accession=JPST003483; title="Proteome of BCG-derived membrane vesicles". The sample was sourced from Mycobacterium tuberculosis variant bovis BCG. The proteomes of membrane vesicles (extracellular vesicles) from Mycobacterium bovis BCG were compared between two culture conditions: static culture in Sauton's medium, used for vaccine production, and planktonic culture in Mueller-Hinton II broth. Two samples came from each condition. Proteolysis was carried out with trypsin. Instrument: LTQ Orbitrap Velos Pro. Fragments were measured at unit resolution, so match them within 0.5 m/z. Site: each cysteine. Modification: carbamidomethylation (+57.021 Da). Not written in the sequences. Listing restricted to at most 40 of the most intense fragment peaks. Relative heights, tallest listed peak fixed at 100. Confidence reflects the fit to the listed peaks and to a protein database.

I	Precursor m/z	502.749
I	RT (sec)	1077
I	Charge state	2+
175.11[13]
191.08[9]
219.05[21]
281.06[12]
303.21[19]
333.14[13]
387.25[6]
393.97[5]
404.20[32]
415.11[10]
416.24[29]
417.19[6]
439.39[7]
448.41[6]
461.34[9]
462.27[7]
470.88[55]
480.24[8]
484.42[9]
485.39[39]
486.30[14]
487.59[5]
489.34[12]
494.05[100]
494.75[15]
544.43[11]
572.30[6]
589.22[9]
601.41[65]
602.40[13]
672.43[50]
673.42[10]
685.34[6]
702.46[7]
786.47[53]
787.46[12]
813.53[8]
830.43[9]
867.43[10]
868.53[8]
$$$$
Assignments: 175.11 = y1 | 191.08 = a2 | 219.05 = b2 | 303.21 = y2 | 333.14 = b3 | 387.25 = b4-NH3 | 393.97 = y7²⁺ | 404.20 = b4 | 416.24 = y3 | 417.19 = y3 isotope | 461.34 = b5 | 494.05 = precursor-H2O²⁺ | 544.43 = y4 | 572.30 = b6-NH3 | 589.22 = b6 | 601.41 = y5 | 602.40 = y5 isotope | 672.43 = y6 | 673.42 = y6 isotope | 685.34 = b7-NH3 | 702.46 = b7 | 786.47 = y7 | 787.46 = y7 isotope | 830.43 = b8
What it could be: {"M(+15.99)ANAGQLQR": "almost certain, 99%"}
Molecular formula: C39H69N15O14S
Monoisotopic mass: 1003.4869 Da
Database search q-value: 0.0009
Taxon: Mycobacterium tuberculosis
Neutral mass: 1003.483 Da
Order not shown by the fragments: M1-A2